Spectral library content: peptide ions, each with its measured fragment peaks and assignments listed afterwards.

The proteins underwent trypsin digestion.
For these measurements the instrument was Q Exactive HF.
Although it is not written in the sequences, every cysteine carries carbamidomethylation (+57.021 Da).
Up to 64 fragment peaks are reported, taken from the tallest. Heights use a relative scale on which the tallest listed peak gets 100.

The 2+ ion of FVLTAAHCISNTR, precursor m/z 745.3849
110.072 / 5 [immonium H]
115.021 / 2
120.081 / 9 [immonium F]
123.989 / 6
129.102 / 9
130.086 / 1
136.076 / 4
147.113 / 4
157.134 / 5
160.042 / 1
173.128 / 1
175.119 / 7 [y(1)]
176.020 / 3
178.053 / 31
185.128 / 6
192.015 / 3
197.129 / 1 [internal LT-H2O]
210.025 / 100
212.021 / 6
215.139 / 2 [internal LT]
217.082 / 1
219.149 / 17 [a(2)]
226.118 / 5 [internal TAA-H2O]
244.063 / 6
244.092 / 3
244.130 / 2 [internal TAA]
247.144 / 17 [b(2)]
252.035 / 7
260.197 / 1
314.173 / 2
360.228 / 3 [b(3)]
401.220 / 1
443.264 / 1 [b(4)-H2O]
444.210 / 6 [y(7) 2+]
477.241 / 4 [y(4)]
479.730 / 1 [y(8) 2+]
515.248 / 1 [y(9) 2+]
565.771 / 9 [y(10) 2+]
571.807 / 8
572.310 / 19 [y(5)-H2O]
590.323 / 4 [y(5)]
613.307 / 1 [y(11)-H2O 2+]
622.314 / 12 [y(11) 2+]
671.849 / 1 [y(12) 2+]
673.351 / 5
736.372 / 3 [prec-H2O 2+]
750.358 / 10 [y(6)]
790.351 / 2
886.482 / 9
886.958 / 5
887.426 / 20
888.417 / 5
958.450 / 13 [y(8)]
1017.482 / 1
1025.495 / 1
1026.505 / 4
1027.470 / 5
1028.516 / 2
1029.486 / 11 [y(9)]
1120.588 / 7
1130.535 / 15 [y(10)]
1146.516 / 3
1243.611 / 7 [y(11)]
1345.701 / 4
Probability correct: 0.99